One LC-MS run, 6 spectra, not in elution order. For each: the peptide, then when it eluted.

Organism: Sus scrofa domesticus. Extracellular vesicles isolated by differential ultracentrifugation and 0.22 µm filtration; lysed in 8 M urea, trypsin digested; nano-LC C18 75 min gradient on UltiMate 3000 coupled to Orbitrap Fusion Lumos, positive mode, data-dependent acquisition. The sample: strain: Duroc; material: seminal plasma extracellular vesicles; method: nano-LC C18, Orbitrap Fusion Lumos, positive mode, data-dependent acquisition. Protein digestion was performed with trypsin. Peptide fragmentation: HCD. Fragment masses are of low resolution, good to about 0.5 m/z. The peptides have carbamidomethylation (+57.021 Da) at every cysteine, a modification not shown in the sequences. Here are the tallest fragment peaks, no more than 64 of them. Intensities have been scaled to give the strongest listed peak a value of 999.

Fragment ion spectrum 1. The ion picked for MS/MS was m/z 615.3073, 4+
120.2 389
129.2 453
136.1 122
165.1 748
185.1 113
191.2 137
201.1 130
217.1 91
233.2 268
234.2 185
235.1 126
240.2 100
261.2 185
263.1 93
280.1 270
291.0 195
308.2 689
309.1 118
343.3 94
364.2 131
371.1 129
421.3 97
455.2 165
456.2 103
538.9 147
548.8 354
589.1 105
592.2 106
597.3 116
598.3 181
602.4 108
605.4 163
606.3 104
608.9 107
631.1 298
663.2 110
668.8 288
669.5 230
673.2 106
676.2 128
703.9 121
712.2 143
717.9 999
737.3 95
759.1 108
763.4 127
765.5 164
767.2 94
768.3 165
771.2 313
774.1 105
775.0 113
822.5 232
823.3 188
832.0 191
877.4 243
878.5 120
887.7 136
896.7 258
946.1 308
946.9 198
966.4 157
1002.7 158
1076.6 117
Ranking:
1. FCFLVEKQCAVAKNSAAYHSK	0.99
Peak labels: imm(F) (120.2); y1-H2O (129.2); imm(Y) (136.1); y2-NH3 (217.1); a2 (280.1); b2 (308.2); y3 (371.1); b3 (455.2); y10++ (538.9); y5 (605.4); y6 (676.2); y13++ (703.9); y19+++ (717.9); y7 (763.4); y14++ or a6 (768.3); y20+++ (771.2); y15++ (832.0); y8 (877.4); y8 isotope (878.5); y16++ (896.7); y17++ (946.1); y18++ (1002.7); y10 (1076.6)
Recorded at 33.5 min

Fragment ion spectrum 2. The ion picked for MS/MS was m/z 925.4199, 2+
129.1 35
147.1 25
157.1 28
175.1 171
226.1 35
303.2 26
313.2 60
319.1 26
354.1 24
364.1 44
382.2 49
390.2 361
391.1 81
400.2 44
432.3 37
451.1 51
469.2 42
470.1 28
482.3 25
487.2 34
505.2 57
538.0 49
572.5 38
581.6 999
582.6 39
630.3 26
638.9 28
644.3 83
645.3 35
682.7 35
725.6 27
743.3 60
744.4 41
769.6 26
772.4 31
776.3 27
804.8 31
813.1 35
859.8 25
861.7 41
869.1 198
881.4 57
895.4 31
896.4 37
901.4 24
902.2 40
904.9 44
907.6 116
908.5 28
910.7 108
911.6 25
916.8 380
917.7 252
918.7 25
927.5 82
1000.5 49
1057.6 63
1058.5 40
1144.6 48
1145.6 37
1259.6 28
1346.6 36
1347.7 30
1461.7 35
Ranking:
1. [Gln->pyro-Glu]-QNSSSSDSGGSIVRDSQR	0.99
Peak labels: y1-H2O (157.1); y1 (175.1); b2 (226.1); y2 (303.2); b3 (313.2); b4-H2O (382.2); y3 (390.2); y3 isotope (391.1); b4 (400.2); b5-H2O (469.2); y4 (505.2); y11++ (581.6); y12++ (638.9); y5-NH3 (644.3); y5-NH3 isotope (645.3); y6-NH3 (743.3); b8 (776.3); prec-H2O++ (916.8); y9-NH3 (1000.5); y10-NH3 (1057.6); y10-NH3 isotope (1058.5); y11-NH3 (1144.6); y11-NH3 isotope (1145.6); y12-NH3 (1259.6); y13-NH3 (1346.6); y13-NH3 isotope (1347.7)
Recorded at 16.7 min

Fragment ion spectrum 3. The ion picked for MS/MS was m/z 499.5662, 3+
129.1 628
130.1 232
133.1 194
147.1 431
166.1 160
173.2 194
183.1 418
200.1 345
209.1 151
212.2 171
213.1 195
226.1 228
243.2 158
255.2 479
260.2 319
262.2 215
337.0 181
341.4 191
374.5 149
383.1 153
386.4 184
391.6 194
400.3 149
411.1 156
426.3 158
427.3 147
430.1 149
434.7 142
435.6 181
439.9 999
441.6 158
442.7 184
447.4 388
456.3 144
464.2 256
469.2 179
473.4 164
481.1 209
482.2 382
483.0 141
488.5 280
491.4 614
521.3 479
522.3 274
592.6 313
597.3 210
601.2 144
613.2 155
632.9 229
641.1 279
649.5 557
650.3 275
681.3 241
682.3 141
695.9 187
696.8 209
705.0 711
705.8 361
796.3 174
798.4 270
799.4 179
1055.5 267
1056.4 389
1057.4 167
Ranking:
1. AQNKGSDDCGGFLK	0.99
Peak labels: y1-H2O (129.1); y1 (147.1); b2-NH3 (183.1); b2 (200.1); y2-NH3 (243.2); y2 (260.2); y6++ (341.4); y8++ (456.3); y4 (464.2); b5-NH3 (482.2); y5 (521.3); y11++ (592.6); y12++ (649.5); y6 (681.3); y6 isotope (682.3); y7 (796.3); y10 (1055.5)
Recorded at 17.6 min

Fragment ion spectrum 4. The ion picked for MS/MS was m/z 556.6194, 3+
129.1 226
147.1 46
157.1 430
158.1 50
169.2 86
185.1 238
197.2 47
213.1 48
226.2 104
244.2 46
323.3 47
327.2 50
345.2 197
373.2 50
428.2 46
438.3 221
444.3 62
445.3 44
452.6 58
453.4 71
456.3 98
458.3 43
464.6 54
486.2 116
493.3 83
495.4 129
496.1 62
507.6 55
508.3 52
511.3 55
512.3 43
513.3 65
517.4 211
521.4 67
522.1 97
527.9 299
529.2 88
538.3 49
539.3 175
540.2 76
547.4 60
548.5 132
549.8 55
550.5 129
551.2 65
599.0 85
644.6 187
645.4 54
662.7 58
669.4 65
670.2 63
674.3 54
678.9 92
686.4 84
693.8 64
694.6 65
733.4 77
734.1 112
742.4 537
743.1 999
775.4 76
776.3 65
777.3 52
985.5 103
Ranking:
1. SPPVACELKGGKCHK	0.99
Peak labels: y1-H2O (129.1); y1 (147.1); a2 (157.1); b2 (185.1); y3 (444.3); y13+++ (495.4); y14+++ (527.9); y9++ (529.2); y11++ (644.6); y6-NH3 (669.4); y6 (686.4); y12++ (693.8); y13++ (742.4)
Recorded at 10.4 min

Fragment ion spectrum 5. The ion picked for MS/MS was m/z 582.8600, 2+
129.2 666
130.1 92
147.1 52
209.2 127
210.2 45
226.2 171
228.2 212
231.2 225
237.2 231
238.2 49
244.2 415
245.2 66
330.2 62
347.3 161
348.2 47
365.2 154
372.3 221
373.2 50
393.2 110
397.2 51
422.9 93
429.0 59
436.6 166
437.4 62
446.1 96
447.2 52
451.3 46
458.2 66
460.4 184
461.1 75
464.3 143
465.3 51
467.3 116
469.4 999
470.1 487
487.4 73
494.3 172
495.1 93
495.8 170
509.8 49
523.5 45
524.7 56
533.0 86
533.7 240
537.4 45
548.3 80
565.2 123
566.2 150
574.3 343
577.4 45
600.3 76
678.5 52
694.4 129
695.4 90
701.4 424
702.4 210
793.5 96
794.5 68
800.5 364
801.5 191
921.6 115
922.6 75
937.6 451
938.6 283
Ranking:
1. VKHVTLDKPK	0.99
Peak labels: y1-H2O (129.2); y1 (147.1); y2-H2O (226.2); b2 (228.2); y2 (244.2); b3-H2O (347.3); b3 (365.2); y3 (372.3); y3 isotope (373.2); b4 (464.3); b4 isotope (465.3); y8++ (469.4); y4 (487.4); a5 (537.4); b5-NH3 (548.3); prec-H2O++ (574.3); y5 (600.3); b6 (678.5); y6 (701.4); y6 isotope (702.4); b7 (793.5); y7 (800.5); y7 isotope (801.5); b8 (921.6); b8 isotope (922.6); y8 (937.6); y8 isotope (938.6)
Recorded at 8.9 min

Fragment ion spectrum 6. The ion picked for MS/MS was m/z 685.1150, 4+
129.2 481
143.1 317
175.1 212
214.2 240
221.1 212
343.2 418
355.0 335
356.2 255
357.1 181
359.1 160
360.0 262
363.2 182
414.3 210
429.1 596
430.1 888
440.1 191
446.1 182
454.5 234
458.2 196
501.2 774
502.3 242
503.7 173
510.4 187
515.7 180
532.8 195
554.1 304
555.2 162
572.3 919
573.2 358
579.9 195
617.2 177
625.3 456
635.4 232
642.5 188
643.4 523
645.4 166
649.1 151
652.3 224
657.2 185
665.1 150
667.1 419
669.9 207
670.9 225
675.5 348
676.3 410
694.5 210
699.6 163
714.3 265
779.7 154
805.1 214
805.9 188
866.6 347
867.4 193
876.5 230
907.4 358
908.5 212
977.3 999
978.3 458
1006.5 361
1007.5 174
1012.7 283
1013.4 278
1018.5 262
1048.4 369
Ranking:
1. AAAAGRLPAQVPGAHQPSASGGAAAASAAPR	0.99
Peak labels: b2 (143.1); y1 (175.1); b3 (214.2); y3 (343.2); b8++ (355.0); y4 (414.3); b10++ (454.5); y5 (501.2); y5 isotope (502.3); y6 (572.3); y6 isotope (573.2); y7 (643.4); b23+++ (675.5); y8 (714.3); y20++ (866.6); b19-H2O++ (867.4); b19++ (876.5); b10 (907.4); b10 isotope (908.5); b22++ (977.3); b11 (1006.5); b11 isotope (1007.5); b23++ (1012.7); b24++ (1048.4)
Recorded at 22.4 min